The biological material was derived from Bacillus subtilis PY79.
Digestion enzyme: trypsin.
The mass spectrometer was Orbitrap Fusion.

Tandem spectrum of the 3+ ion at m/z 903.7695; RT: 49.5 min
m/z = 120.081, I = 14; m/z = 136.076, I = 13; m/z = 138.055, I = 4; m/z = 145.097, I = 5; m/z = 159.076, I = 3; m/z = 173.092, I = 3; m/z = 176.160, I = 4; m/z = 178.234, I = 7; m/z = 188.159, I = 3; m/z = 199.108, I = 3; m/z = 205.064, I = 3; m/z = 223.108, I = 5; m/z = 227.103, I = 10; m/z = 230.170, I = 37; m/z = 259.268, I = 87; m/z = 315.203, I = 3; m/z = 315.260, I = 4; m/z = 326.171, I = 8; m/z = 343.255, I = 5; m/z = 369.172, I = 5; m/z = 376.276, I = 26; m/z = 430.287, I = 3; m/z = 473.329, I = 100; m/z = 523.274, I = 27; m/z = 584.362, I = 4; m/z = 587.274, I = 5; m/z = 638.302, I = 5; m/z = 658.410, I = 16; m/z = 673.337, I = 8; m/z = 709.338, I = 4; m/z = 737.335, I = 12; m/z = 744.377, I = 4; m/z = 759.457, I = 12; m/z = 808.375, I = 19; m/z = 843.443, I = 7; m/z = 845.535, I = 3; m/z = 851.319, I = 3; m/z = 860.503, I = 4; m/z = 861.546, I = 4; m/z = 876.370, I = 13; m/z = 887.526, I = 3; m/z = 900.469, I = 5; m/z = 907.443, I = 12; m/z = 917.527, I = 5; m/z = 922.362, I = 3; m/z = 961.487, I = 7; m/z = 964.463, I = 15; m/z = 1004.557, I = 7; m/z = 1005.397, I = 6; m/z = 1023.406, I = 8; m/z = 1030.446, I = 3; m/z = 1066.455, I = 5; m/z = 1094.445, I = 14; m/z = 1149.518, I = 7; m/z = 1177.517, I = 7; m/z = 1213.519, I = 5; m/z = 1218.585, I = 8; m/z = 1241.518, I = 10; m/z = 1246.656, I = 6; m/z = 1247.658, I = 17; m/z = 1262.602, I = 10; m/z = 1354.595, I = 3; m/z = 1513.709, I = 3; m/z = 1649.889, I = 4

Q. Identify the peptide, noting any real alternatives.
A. TADTTRDDM[+15.9949]AFLSYTSGTTGQPK[+229.1629]
Estimated probability: 0.99
Could also be: none in contention

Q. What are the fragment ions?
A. 120.081 is F immonium, 136.076 is Y immonium, 145.097 is a2, 173.092 is b2, 230.170 is cleaved tag, 376.276 is y1, 473.329 is y2, 584.362 is y3-NH3, 658.410 is y4, 759.457 is y5, 860.503 is y6, 876.370 is b8, 917.527 is y7, 1004.557 is y8, 1005.397 is b9-H2O, 1023.406 is b9, 1030.446 is b10-CH4SO, 1066.455 is a10, 1094.445 is b10, 1177.517 is b11-CH4SO, 1213.519 is a11, 1241.518 is b11, 1354.595 is b12

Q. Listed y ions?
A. y1, y2, y4, y5, y6, y7 and y8.

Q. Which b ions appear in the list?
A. b2, b8, b9, b10, b11 and b12.

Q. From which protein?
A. Uncharacterized acyl--CoA ligase YtcI (ytcI, C0SPB0), residues 164 to 186.

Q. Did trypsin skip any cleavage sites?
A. n = 1; after R6.